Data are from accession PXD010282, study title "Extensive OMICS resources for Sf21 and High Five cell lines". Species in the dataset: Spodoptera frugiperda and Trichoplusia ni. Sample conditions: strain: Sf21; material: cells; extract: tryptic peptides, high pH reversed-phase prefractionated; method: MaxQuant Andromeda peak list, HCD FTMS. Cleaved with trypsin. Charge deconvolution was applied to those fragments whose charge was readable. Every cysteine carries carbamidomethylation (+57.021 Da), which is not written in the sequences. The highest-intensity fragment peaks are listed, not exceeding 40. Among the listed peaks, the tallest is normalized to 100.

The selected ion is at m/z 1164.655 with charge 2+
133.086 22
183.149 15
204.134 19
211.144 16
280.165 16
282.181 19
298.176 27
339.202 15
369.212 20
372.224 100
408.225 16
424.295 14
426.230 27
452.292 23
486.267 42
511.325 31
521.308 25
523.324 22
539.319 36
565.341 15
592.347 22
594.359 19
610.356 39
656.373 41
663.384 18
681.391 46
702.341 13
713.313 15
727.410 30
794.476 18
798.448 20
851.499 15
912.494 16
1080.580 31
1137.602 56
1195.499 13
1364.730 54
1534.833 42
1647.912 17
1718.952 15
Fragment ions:
- 204.134: y2
- 372.224: y4
- 486.267: y5
- 656.373: y7
- 727.410: y8
- 798.448: y9
- 912.494: y10
- 1080.580: y12
- 1137.602: y13
- 1364.730: y16
- 1534.833: y18
- 1647.912: y19
- 1718.952: y20
- 298.176: b3
- 369.212: b4
- 539.319: b6
- 610.356: b7
- 681.391: b8
- 794.476: b9
- 851.499: b10
- 280.165: b3-H2O
- 408.225: b5-H2O
- 521.308: b6-H2O
- 592.347: b7-H2O
- 663.384: b8-H2O
- 511.325: a6
- 183.149: int. PL-CO
- 211.144: int. PL
- 282.181: int. PLA
- 339.202: int. PLAG
- 523.324: int. PLAGLA
What it could be:
#1 SPLAGLAALGLGGLGPANAAGLNPAGK [firm, 99%]
Molecular formula: C103H174N30O31; Intensity explained: 85%; Bonds covered: 17 of 26; Residues the ladder does not order: S1-L3, G5-L6, G12-L14, P16-A17, G21-L22, P24-A25, G26-K27